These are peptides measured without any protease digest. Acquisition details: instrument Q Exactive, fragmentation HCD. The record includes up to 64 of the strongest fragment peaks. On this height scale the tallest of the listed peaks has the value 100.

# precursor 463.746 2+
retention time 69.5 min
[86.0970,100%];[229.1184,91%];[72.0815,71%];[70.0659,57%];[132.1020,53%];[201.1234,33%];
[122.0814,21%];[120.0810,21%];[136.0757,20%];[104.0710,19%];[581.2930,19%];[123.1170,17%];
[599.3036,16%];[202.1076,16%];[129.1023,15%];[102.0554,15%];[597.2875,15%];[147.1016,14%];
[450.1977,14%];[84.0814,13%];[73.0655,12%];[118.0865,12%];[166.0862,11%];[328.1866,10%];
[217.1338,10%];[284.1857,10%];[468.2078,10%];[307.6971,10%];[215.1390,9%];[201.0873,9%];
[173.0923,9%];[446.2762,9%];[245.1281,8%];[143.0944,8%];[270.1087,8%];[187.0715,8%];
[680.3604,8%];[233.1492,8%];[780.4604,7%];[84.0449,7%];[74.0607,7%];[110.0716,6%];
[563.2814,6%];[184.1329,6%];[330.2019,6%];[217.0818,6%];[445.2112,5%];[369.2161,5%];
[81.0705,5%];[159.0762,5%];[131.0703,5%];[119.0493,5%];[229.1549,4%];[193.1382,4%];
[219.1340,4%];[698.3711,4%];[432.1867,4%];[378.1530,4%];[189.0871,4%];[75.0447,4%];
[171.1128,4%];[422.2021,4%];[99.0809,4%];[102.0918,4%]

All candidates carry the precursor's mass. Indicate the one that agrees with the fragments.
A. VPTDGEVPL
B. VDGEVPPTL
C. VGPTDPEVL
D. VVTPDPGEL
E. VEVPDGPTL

Candidate E: VEVPDGPTL.

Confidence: 99%
Fragment assignments: 70.0659 Imm-P, 72.0815 Imm-V, 74.0607 Imm-T, 84.0449 Imm-E-H2O, 86.0970 Imm-L/I, 102.0554 Imm-E, 132.1020 y1, 201.1234 a2, 215.1390 y2-H2O, 229.1184 b2, 233.1492 y2, 270.1087 internal PDG, 328.1866 b3, 330.2019 y3, 369.2161 y4-H2O, 468.2078 internal PDGPT, 581.2930 y6-H2O, 597.2875 b6, 599.3036 y6, 680.3604 y7-H2O, 698.3711 y7